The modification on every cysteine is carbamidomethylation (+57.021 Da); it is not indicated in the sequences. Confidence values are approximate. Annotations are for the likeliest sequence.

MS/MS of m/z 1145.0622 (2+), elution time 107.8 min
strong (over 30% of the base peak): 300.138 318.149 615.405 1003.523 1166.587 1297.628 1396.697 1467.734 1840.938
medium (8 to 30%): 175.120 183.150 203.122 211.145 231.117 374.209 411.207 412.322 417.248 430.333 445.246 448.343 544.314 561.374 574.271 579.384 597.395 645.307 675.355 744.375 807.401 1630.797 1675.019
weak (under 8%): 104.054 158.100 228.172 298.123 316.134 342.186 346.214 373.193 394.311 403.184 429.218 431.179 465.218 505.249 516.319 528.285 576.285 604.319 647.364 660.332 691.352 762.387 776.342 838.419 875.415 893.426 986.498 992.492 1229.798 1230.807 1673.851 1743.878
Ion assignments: immonium M = 104.054 | y1 = 175.120 | int(PL-CO) = 183.150 | a2 = 203.122 | int(PL) = 211.145 | b2 = 231.117 | int(SMP-H2O) = 298.123 | b3-H2O = 300.138 | int(SMP) = 316.134 | b3 = 318.149 | int(MPL) = 342.186 | int(PLY) = 374.209 | y3 = 417.248 | int(SMPL) = 429.218 | b4-H2O = 431.179 | int(PLYA) = 445.246 | int(YAVM) = 465.218 | int(MPLY) = 505.249 | int(PLYAV) = 544.314 | y5 = 660.332 | int(PLYAVM) = 675.355 | y6 = 807.401 | b8-H2O = 875.415 | b8 = 893.426 | y16++ = 986.498 | b9 = 992.492 | y8 = 1003.523 | y9 = 1166.587 | y10 = 1297.628 | y11 = 1396.697 | y12 = 1467.734 | y13 = 1630.797 | y14 = 1743.878 | y15 = 1840.938
Peptide: MVSMPLYAVMYPVFNELER (prob. 0.99)
Chemical formula: C105H161N23O28S3 | Calculated monoisotopic mass: 2288.1044 Da | Share of listed intensity explained: 75% | Source protein: Programmed cell death protein 10 (PDCD10, Q9BUL8) | Position in protein: 17-35 | Taxon: Homo sapiens | Measured neutral mass: 2288.110 Da

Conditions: This one is from Homo sapiens. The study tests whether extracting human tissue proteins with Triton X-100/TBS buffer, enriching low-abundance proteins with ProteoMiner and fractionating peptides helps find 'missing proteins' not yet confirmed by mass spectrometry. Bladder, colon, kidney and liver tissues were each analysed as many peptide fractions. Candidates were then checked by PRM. Conditions of this sample: material: bladder tissue; method: LC-MS/MS, Q Exactive HF. Note that fragmentation was by HCD.